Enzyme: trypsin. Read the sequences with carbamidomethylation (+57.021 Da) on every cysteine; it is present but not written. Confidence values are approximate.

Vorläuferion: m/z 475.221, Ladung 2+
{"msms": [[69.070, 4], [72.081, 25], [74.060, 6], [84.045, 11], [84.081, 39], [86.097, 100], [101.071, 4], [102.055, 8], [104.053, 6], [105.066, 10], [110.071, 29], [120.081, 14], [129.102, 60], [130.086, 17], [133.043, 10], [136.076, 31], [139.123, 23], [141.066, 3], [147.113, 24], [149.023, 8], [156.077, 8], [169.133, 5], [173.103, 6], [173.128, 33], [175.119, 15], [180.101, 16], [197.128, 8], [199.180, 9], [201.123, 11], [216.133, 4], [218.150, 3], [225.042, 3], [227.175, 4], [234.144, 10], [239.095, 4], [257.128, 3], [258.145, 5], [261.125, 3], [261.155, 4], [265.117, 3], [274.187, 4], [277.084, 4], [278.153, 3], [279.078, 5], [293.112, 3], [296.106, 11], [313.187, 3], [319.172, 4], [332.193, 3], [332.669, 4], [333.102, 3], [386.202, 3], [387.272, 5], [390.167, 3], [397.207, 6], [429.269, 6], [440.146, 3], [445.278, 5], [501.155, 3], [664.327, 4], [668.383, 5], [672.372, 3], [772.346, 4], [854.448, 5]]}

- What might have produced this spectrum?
  IM[+15.9949]EYYSK
Reliability: very high, 98%
Next best: nothing close

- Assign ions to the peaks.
  imm. L/I (86.097) | y1-H2O (129.102) | imm. K-NH3 (84.081) | imm. Y (136.076) | y1 (147.113) | y1-NH3 (130.086) | imm. E-H2O (84.045) | y2 (234.144) | b2-CH4SO (197.128) | imm. E (102.055) | imm. M (104.053) | y3 (397.207) | y6-CH4SO (772.346) | y2-H2O (216.133) | b2 (261.125) | b3 (390.167) | M[+15.9949]EY internal (440.146)

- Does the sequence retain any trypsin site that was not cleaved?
  The peptide contains none.